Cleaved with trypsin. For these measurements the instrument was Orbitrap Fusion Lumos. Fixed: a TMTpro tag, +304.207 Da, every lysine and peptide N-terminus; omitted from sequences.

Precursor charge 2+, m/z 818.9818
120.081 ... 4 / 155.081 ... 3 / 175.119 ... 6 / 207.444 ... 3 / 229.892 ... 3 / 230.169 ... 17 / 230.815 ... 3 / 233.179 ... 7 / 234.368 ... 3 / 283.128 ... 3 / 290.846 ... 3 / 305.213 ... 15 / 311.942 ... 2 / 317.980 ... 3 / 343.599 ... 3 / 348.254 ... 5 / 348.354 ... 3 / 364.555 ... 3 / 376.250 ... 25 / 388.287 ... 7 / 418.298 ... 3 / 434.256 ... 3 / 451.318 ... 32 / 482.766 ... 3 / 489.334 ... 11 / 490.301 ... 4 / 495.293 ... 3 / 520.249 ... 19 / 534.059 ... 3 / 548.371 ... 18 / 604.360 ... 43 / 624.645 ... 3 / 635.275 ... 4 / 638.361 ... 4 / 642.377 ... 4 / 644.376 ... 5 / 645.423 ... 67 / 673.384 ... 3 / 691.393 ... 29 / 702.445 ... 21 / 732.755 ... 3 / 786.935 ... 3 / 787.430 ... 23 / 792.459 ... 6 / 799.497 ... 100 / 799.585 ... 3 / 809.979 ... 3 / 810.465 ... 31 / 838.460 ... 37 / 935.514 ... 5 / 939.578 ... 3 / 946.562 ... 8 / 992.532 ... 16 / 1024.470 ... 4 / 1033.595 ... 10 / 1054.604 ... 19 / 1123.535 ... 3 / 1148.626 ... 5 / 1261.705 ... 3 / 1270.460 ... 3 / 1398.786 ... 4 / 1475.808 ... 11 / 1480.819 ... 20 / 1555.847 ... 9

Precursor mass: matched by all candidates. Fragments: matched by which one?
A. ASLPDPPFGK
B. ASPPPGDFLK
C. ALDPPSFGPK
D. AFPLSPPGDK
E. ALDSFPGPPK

E fits best.

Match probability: 0.99
Peak identities:
- F immonium, 120.081
- PG internal, 155.081
- intact tag, 305.213
- a1, 348.254
- b1, 376.250
- y1, 451.318
- b2, 489.334
- y2, 548.371
- b3, 604.360
- y3, 645.423
- b4-H2O, 673.384
- b4, 691.393
- y4, 702.445
- y5, 799.497
- parent-H2O^2+, 809.979
- parent-NH3^2+, 810.465
- b5, 838.460
- b6, 935.514
- y6, 946.562
- b7, 992.532
- y7, 1033.595
- y8, 1148.626
- y9, 1261.705